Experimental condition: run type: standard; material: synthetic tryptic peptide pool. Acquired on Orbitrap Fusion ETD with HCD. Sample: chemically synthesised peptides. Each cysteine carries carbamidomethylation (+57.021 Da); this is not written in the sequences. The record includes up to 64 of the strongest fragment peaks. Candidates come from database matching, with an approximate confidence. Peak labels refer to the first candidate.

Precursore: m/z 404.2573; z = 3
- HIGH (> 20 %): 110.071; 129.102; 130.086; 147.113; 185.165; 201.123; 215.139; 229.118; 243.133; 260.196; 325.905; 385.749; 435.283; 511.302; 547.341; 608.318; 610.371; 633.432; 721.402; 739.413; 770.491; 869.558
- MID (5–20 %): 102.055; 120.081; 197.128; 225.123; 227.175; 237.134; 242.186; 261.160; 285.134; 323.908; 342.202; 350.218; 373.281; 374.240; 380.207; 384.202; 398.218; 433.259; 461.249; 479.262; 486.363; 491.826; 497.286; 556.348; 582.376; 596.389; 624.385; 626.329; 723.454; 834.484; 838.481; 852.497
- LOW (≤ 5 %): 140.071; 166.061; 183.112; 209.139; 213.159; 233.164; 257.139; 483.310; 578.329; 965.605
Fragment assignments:
| m/z | ion |
|---|---|
| 147.113 | y1 +K |
| 260.196 | y2 +L |
| 373.281 | y3 +L |
| 486.363 | y4 +L |
| 633.432 | y5 +F |
| 770.491 | y6 +H |
| 385.749 | y6(2+) |
| 869.558 | y7 +V |
| 435.283 | y7(2+) |
| 491.826 | y8(2+) +L |
| 556.348 | y9(2+) +E |
| 229.118 | b2 +VE |
| 342.202 | b3 +L |
| 578.329 | b5 +VH |
| 838.481 | b7 +FL |
| 129.102 | y1-H2O |
| 130.086 | y1-NH3 |
| 242.186 | y2-H2O |
| 483.310 | y8-NH3(2+) |
| 547.341 | y9-H2O(2+) |
| 201.123 | a2 |
| 185.165 | internal LV-CO |
| 209.139 | internal VH-CO |
| 213.159 | internal LV |
| 215.139 | internal EL-CO |
| 225.123 | internal EL-H2O |
| 227.175 | internal LL |
| 233.164 | internal FL-CO |
| 237.134 | internal VH |
| 243.133 | internal EL |
| 257.139 | internal HF-CO |
| 261.160 | internal FL |
| 285.134 | internal HF |
| 350.218 | internal LVH |
| 374.240 | internal FLL |
| 384.202 | internal VHF |
| 398.218 | internal HFL |
| 479.262 | internal ELVH |
| 497.286 | internal LVHF |
| 511.302 | internal HFLL |
| 102.055 | immonium E |
| 110.071 | immonium H |
| 120.081 | immonium F |
Interpretation: VELVHFLLLK, probability 99%
PTMs: none
Chemical formula: C60H99N13O13
Calculated monoisotopic mass: 1209.7485 Da
Precursor mass error: +1.3 ppm
Backbone bonds with an ion: 9 of 9
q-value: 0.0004
Measured neutral mass: 1209.750 Da
Specificity: one end was not made by the enzyme